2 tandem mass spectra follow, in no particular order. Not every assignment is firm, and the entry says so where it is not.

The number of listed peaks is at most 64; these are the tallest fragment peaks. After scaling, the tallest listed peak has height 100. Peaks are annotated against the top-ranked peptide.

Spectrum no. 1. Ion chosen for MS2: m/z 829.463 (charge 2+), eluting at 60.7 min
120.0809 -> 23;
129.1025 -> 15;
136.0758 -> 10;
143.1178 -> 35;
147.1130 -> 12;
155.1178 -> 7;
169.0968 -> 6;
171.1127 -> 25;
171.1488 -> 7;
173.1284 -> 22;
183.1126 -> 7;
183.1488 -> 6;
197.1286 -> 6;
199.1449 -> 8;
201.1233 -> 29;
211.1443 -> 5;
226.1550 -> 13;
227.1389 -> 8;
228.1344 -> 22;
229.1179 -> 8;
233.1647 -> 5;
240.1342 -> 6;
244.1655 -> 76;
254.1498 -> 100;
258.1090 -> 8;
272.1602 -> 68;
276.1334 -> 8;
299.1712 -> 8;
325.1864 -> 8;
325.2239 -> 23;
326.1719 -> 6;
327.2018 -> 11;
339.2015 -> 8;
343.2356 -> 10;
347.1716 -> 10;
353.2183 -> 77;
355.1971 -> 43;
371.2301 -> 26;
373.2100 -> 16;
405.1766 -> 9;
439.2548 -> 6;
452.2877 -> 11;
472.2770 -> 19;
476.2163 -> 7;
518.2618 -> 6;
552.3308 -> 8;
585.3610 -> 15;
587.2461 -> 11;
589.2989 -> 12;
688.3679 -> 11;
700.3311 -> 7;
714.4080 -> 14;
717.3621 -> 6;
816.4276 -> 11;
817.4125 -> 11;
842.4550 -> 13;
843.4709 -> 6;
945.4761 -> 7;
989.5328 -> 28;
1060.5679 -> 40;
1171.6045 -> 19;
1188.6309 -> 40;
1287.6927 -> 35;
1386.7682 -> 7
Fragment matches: 120.0809 is imm F, 129.1025 is y1-H2O, 143.1178 is a2, 147.1130 is y1, 171.1127 is b2, 171.1488 is internal-VV-CO, 173.1284 is internal-TV-CO, 183.1126 is internal-TV-H2O, 199.1449 is internal-VV, 201.1233 is internal-TV, 226.1550 is y2-H2O, 227.1389 is y2-NH3, 228.1344 is internal-VQ, 229.1179 is internal-VE, 244.1655 is y2, 254.1498 is b3-H2O, 258.1090 is internal-QE, 272.1602 is b3, 276.1334 is internal-FQ, 299.1712 is internal-VQA, 326.1719 is internal-VEP, 327.2018 is internal-VVQ, 343.2356 is a4, 347.1716 is internal-QAF, 353.2183 is b4-H2O, 355.1971 is y3-H2O, 371.2301 is b4, 373.2100 is y3, 405.1766 is internal-FQE, 439.2548 is internal-LVEP, 452.2877 is b5-H2O, 472.2770 is y4, 476.2163 is internal-AFQE, 518.2618 is internal-FQEL, 585.3610 is y5, 714.4080 is y6, 842.4550 is y7, 989.5328 is y8, 1060.5679 is y9, 1171.6045 is y10-NH3, 1188.6309 is y10, 1287.6927 is y11, 1386.7682 is y12
Suggested sequence: GLTVVQAFQELVEPK [0.99]
Theoretical neutral mass: 1656.9087 Da
Explained intensity: 85%

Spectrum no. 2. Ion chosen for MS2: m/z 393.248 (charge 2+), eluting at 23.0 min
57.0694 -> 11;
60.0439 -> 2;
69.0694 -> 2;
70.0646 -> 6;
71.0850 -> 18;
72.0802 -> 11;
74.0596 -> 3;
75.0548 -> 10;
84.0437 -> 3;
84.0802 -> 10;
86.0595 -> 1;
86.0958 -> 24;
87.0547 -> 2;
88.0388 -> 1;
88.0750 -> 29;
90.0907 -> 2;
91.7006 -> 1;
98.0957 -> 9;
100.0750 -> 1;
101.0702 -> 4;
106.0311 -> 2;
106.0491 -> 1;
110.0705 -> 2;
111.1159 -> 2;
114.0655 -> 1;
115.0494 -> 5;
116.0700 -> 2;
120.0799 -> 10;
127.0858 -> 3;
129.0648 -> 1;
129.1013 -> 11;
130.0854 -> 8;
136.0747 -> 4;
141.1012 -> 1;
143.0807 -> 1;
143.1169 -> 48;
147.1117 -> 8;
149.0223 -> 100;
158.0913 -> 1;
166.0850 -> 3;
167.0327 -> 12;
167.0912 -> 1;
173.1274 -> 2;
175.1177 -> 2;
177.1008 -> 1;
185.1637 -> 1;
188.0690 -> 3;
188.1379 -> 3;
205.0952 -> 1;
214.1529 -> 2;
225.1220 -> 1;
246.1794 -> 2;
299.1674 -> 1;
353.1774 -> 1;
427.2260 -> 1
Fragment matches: 72.0802 is imm V, 84.0437 is imm Q-NH3, 84.0802 is imm K-NH3, 86.0958 is imm L/I, 101.0702 is a1, 129.1013 is y1-H2O, 130.0854 is y1-NH3, 147.1117 is y1, 246.1794 is y2, 299.1674 is b3, 427.2260 is b4
Suggested sequence: QVAQLVK [0.45] or QVAQIVK [0.45]

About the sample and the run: Runs compare knockout and wild-type samples across two acquisition batches. The later batch pairs liver and lung samples from individual knockout and wild-type animals; the earlier batch splits samples into H and L groups. Enzyme used for proteolysis: trypsin. Peptides were fragmented with HCD.